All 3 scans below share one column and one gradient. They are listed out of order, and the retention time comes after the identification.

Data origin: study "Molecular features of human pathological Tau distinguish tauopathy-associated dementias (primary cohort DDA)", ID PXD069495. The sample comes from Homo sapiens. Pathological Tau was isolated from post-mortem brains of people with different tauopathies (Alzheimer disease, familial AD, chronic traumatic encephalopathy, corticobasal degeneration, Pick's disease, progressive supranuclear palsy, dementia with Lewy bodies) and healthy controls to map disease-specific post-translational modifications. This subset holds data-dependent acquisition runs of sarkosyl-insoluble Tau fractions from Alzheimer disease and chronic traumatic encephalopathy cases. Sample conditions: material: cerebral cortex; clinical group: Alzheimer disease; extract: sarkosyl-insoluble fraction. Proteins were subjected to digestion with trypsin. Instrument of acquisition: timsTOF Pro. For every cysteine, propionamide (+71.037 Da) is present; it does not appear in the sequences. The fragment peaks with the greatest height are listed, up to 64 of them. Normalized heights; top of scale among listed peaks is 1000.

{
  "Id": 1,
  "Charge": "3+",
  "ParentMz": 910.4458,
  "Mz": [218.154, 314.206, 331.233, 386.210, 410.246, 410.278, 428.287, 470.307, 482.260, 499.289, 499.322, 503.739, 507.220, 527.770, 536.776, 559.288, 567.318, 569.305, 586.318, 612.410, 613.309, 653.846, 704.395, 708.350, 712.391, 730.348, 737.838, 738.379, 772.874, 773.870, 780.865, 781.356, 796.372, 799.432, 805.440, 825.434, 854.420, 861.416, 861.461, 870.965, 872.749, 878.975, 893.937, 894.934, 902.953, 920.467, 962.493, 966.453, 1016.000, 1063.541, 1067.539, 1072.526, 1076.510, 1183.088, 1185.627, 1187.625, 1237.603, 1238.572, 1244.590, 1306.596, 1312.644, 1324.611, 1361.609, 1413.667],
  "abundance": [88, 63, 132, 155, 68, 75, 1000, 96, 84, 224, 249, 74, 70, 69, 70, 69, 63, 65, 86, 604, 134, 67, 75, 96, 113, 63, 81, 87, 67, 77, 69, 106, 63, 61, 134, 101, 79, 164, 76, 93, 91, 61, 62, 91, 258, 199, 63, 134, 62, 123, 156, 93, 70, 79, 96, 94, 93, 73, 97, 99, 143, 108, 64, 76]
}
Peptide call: LKDLNSQADSLMTSSAFDTSQVKDK
Match probability: 99%
Also possible: nothing close
Interpreted peaks: b10-H2O^2+ = 527.770, b10^2+ = 536.776, b5-NH3 = 567.318, y11^2+ = 613.309, y6 = 704.395, y14^2+ = 772.874, b15^2+ = 796.372, b7 = 799.432, y7 = 805.440, y8 = 920.467, y9 = 1067.539, b10 = 1072.526, b11 = 1185.627, y23^2+ = 1244.590, y12 = 1312.644, y13 = 1413.667
Recorded at 58.2 min

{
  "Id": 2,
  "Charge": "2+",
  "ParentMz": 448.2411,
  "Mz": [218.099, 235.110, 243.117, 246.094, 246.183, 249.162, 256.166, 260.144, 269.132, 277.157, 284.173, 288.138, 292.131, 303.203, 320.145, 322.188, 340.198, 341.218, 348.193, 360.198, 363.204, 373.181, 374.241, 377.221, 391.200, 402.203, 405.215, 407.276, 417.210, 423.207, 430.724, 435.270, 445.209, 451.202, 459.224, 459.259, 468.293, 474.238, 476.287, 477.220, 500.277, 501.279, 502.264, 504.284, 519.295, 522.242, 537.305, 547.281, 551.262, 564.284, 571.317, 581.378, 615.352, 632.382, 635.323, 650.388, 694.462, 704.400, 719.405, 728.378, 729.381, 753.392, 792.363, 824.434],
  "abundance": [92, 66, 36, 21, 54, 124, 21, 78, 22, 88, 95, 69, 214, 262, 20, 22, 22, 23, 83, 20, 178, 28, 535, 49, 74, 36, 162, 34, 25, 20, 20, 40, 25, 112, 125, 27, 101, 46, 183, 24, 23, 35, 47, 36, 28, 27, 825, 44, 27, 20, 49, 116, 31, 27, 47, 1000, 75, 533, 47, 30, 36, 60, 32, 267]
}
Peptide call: ACLYAGVK
Match probability: 99%
Also possible: nothing close
Interpreted peaks: a2 = 218.099, int YA = 235.110, b2 = 246.094, y2 = 246.183, int LY-CO = 249.162, int CL-CO = 260.144, int LY = 277.157, int CL = 288.138, int YAG = 292.131, y3 = 303.203, int LYA = 348.193, y4 = 374.241, int YAGV = 391.200, int LYAG = 405.215, int CLY = 451.202, b4 = 522.242, y5 = 537.305, y6 = 650.388, y7 = 824.434
Recorded at 26.5 min

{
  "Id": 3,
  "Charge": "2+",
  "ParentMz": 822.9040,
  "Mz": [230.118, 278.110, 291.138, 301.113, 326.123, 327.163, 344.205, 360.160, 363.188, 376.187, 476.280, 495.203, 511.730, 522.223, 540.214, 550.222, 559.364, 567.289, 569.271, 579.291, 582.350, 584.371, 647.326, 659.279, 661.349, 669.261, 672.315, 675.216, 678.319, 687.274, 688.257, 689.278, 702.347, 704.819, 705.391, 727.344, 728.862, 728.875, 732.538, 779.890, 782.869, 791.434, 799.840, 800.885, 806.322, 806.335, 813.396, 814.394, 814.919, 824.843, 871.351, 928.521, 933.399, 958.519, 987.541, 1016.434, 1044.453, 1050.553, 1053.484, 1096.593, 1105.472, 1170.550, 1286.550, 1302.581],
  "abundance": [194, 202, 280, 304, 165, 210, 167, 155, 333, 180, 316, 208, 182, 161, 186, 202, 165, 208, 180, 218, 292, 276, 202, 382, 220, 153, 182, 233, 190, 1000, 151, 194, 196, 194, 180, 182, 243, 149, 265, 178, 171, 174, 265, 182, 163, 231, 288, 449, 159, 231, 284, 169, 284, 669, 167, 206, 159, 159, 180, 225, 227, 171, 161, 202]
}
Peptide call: STTMEHPSLGQLSEK
Match probability: 99%
Also possible: nothing close
Interpreted peaks: y3 = 363.188, y4 = 476.280, int MEHP = 495.203, a5 = 522.223, b5 = 550.222, a6 = 659.279, y6 = 661.349, b6-H2O = 669.261, b6 = 687.274, y13^2+ = 728.862, p-NH3^2+ = 814.394, b8 = 871.351, y9 = 958.519
Recorded at 36.8 min